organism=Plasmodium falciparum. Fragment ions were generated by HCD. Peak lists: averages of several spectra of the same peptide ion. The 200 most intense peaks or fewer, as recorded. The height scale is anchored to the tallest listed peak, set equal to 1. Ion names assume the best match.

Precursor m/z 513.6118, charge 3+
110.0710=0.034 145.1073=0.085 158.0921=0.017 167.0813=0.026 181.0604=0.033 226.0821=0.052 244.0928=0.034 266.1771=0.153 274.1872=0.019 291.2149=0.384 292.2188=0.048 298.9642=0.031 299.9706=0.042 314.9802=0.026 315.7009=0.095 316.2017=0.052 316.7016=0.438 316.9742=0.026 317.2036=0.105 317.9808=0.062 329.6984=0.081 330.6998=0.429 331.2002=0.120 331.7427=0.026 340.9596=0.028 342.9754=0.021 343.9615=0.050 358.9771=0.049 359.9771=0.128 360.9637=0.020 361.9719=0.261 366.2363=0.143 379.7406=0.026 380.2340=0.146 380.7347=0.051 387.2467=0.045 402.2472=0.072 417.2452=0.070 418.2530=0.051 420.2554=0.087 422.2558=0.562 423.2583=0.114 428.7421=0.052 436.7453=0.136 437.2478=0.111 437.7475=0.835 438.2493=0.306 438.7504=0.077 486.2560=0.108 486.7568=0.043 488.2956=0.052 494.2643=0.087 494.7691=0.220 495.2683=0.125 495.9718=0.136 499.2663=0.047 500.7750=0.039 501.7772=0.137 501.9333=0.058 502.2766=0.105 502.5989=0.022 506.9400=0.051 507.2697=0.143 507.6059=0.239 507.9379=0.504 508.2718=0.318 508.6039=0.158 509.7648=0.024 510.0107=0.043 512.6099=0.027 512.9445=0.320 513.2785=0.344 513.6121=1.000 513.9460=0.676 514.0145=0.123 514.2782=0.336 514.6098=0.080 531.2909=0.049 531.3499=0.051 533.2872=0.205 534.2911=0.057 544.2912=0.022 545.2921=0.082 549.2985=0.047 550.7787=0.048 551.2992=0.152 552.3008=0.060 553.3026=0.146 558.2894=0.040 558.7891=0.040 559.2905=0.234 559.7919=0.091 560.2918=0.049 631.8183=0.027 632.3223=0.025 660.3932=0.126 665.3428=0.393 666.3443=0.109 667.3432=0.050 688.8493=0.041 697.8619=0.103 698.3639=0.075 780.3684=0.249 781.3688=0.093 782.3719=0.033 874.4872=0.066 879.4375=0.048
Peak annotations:
y1 +K[iTRAQ4plex] 291.2149
y2 +M 422.2558
y3 +E 551.2992
y4 +N 665.3428
y5 +D 780.3684
y6 +V 879.4375
b2 +[iTRAQ4plex]-K[iTRAQ4plex]N 531.3499
b2²⁺ 266.1771
b3 +E 660.3932
b3²⁺ 330.6998
b4²⁺ +V 380.2340
b5 +D 874.4872
b5²⁺ 437.7475
b6²⁺ +N 494.7691
b7²⁺ +E 559.2905
y1-NH3 274.1872
y3-H2O 533.2872
b5-H2O²⁺ 428.7421
b6-NH3²⁺ 486.2560
b7-NH3²⁺ 550.7787
precursor-H2O³⁺ 507.6059
precursor-NH3³⁺ 507.9379
precursor³⁺ 513.6121
int NE-H2O 226.0821
int NE 244.0928
tag ion 145.1073
y1+i 292.2188
b3²⁺+i 331.2002
b4²⁺+i 380.7347
y2+i 423.2583
b5²⁺+i 438.2493
b5²⁺+2i 438.7504
b6-NH3²⁺+i 486.7568
b6²⁺+i 495.2683
precursor-NH3³⁺+i 508.2718
precursor-NH3³⁺+2i 508.6039
precursor³⁺+i 513.9460
precursor³⁺+2i 514.2782
precursor³⁺+3i 514.6098
y3-H2O+i 534.2911
y3+i 552.3008
b7²⁺+i 559.7919
b7²⁺+2i 560.2918
y4+i 666.3443
y4+2i 667.3432
y5+i 781.3688
y5+2i 782.3719
Proposed sequence: [iTRAQ4plex]-K[iTRAQ4plex]NEVDNEMK[iTRAQ4plex] (almost certain, 99%)
Theoretical neutral mass: 1537.8136 Da
Explained intensity: 66%
Residues the ladder does not order: K1-N2